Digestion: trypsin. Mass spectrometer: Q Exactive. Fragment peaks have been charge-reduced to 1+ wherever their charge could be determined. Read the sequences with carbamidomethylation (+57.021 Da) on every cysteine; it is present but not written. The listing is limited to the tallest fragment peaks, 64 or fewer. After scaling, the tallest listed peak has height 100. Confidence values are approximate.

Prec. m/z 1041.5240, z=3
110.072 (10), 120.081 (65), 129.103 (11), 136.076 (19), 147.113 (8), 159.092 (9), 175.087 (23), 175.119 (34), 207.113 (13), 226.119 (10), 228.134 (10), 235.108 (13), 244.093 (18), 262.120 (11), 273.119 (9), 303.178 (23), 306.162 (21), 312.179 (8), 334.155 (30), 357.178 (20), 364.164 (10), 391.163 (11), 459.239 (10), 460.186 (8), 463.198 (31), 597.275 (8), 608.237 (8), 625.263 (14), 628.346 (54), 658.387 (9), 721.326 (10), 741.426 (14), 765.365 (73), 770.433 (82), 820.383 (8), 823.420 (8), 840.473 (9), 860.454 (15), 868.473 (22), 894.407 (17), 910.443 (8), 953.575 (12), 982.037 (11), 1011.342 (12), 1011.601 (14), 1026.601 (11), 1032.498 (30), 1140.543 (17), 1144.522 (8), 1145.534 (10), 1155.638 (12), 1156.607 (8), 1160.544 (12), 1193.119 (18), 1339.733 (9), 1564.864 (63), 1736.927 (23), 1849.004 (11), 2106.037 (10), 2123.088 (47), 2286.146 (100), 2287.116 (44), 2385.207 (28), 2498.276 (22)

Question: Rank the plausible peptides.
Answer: FSFNELVYCNIGNPQALEQKPLTFHR
Confidence: confident, 99%

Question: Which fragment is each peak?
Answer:
  2286.15 y19
  770.43 y6
  120.08 imm(F)
  1564.86 y13
  2123.09 y18
  175.12 y1
  2385.21 y20
  2498.28 y21
  868.47 y15²⁺
  357.18 internal-NEL
  136.08 imm(Y)
  1193.12 y20²⁺
  244.09 internal-NE
  625.26 b5
  207.11 a2
  235.11 b2
  1155.64 y9
  262.12 internal-FN
  1849.00 y16
  1026.60 y8
  982.04 y17²⁺
  391.16 internal-FNE
  2106.04 y18-NH3
  110.07 imm(H)
  721.33 b6-NH3
  364.16 b3-H2O
  459.24 y3
  228.13 internal-NI
  226.12 internal-PQ
  1339.73 y11
  312.18 y2
  820.38 b7-NH3
  608.24 b5-NH3

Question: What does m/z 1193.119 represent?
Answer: The signal at m/z 1193.119 corresponds to y20²⁺, namely the last 20 residues (VYCNIGNPQALEQKPLTFHR), charge 2+.

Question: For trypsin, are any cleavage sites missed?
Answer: Zero missed sites.

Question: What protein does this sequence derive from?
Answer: Alanine aminotransferase, putative (TB927.1.3950, Q4GYI2), residues 121 to 146.